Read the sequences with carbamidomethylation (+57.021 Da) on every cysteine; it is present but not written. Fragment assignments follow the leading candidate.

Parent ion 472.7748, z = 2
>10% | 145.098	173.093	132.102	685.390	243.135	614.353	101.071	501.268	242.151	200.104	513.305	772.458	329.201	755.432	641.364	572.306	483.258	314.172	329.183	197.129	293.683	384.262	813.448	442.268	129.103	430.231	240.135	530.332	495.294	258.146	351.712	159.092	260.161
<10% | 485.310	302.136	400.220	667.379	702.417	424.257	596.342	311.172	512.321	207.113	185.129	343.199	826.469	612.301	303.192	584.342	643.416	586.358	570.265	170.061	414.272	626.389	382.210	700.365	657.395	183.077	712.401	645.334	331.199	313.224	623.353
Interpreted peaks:
  101.071 imm(Q)
  132.102 y1
  145.098 a2
  173.093 b2
  185.129 int. AI
  200.104 int. AQ
  240.135 int. EK-H2O
  242.151 y2-H2O
  243.135 y2-NH3
  258.146 int. EK
  260.161 y2
  302.136 b3
  311.172 int. AEK-H2O
  313.224 int. KAI
  314.172 y3-NH3
  329.183 int. AEK
  331.199 y3
  343.199 b7++
  384.262 int. KAIA
  400.220 int. AEKA
  430.231 b4
  442.268 int. EKAI
  483.258 b5-H2O
  501.268 b5
  586.358 a6
  596.342 b6-H2O
  614.353 b6
  626.389 y6-NH3
  643.416 y6
  657.395 a7
  667.379 b7-H2O
  685.390 b7
  755.432 y7-NH3
  772.458 y7
  813.448 b8
  826.469 y8-NH3
Peptide matches:
#1 TAEKAIAQL: 99%
Modifications: none
Calculated monoisotopic mass: 943.5338 Da
Precursor error: +1.3 ppm
Cleavages seen: 7 of 8
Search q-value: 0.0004
From protein: Neprilysin (MME, P08473)
Residues whose order the peaks leave open: T1-A2

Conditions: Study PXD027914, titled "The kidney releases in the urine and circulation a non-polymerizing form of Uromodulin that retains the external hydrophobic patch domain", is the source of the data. Source organism: Homo sapiens. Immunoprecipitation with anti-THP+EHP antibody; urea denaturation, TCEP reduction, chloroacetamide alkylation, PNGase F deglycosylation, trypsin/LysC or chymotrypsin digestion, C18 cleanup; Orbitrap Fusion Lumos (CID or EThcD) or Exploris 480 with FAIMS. Experimental condition: method: Orbitrap Fusion Lumos, chymotrypsin digest, EThcD. Protein digestion was performed with chymotrypsin. Ion dissociation was performed by HCD.